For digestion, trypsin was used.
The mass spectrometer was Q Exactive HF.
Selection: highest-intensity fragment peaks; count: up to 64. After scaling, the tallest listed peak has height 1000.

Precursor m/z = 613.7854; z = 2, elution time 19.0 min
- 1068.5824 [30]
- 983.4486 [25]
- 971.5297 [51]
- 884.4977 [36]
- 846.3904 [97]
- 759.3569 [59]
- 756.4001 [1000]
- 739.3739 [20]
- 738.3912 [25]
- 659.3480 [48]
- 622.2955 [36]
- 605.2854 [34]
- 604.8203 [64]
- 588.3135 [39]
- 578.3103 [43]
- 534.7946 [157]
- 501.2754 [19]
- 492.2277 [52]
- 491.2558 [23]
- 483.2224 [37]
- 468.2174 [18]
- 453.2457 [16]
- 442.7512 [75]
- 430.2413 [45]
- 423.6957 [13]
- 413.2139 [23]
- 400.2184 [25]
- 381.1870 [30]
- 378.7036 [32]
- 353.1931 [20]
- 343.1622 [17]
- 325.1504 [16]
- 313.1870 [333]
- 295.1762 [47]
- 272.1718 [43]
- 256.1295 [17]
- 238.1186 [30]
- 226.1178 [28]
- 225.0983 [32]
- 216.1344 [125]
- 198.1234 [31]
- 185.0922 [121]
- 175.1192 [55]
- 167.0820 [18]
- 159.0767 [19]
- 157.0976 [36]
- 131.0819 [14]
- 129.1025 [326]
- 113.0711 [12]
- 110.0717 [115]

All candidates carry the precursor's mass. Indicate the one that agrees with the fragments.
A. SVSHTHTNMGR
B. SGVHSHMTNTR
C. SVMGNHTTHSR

B, i.e. SGVHSHMTNTR. Matching b and y ions: 2 for A, 11 for B and 2 for C.

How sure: 0.90
Labelled peaks: 216.13 is a3, 110.07 is imm H, 846.39 is y7, 759.36 is y6, 175.12 is y1, 492.23 is y8^2+, 483.22 is y8-H2O^2+, 622.30 is y5, 605.29 is b6, 381.19 is b4, 226.12 is b3-H2O, 983.45 is y8, 491.26 is y4, 353.19 is a4, 468.22 is b5, 423.70 is y7^2+
Likely also present: ASPSKPASAPASR [z=2] - 159.08 is b2, 256.13 is b3, 343.16 is b4, 430.24 is y4, 501.28 is y5, 588.31 is y6, 659.35 is y7, 756.40 is y8, 884.50 is y9, 971.53 is y10, 1068.58 is y11